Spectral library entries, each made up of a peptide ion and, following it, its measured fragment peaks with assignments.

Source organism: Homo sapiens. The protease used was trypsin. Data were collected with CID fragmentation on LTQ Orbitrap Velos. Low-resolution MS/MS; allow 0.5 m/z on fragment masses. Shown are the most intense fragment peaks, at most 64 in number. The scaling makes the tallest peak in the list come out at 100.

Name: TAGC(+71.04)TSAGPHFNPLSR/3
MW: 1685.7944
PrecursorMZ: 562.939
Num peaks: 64
173.2 3 b2
329.3 2
376.1 2
404.4 3
431.1 4
431.9 2
462.3 3
464.6 8
471.0 6
472.2 2
479.9 10
486.5 3
499.3 3
501.5 2
503.5 2
504.7 3
505.6 5
512.9 4
513.6 4
517.4 3
518.4 3
519.2 3
520.4 3
522.0 6
525.4 3
529.5 4
537.4 2
540.6 4
541.6 3
542.5 4
544.3 5
545.4 15
546.7 4
548.6 7
549.9 4
550.6 3
551.3 10 b11 2+
553.8 18
555.1 3
592.1 8 y11 2+ or b6
593.2 3
633.5 2
642.3 15 y12 2+
643.0 8
670.0 2
671.2 2
672.5 3
678.6 4
680.2 6
694.8 3
696.5 6
705.8 3
707.1 2
712.9 6
721.9 3
728.4 4
729.9 17
736.6 4
737.3 3
758.1 100 y14 2+
758.9 17
770.9 2
793.6 3
795.4 2
Posterior probability: 98%

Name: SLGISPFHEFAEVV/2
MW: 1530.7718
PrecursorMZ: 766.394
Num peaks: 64
258.2 3 b3
343.3 4 a4
397.2 2
558.4 2
586.0 4
593.0 8
593.8 6
598.6 3
602.0 16
607.9 29
614.5 10
619.6 5
633.9 3
640.8 10
642.3 11
642.9 6
644.5 15
649.3 17 b12-H2O 2+
650.0 2
651.6 29
652.4 2
657.7 3
658.5 92 b12 2+
659.3 2
664.2 4
666.2 7
685.5 4
688.0 3
692.1 3
692.9 4
694.0 42
699.0 42 b13-H2O 2+
701.2 3
707.0 4
708.0 100 b13 2+
736.5 4
748.5 3
757.3 6
858.5 2
913.8 3
934.7 2
945.4 4
949.3 3
957.6 4
1034.0 3
1044.6 5
1074.6 10 y9
1100.5 3
1115.4 7
1116.6 7
1132.6 2
1161.6 11 y10
1162.7 5 y10 isotope
1186.7 14 b11
1187.7 3 b11 isotope
1202.6 5
1203.6 4
1297.7 11 b12-H2O
1298.7 5 b12-H2O isotope
1301.8 6
1302.6 4
1315.7 49 b12
1316.7 30 b12 isotope
1414.8 3 b13
Posterior probability: 99%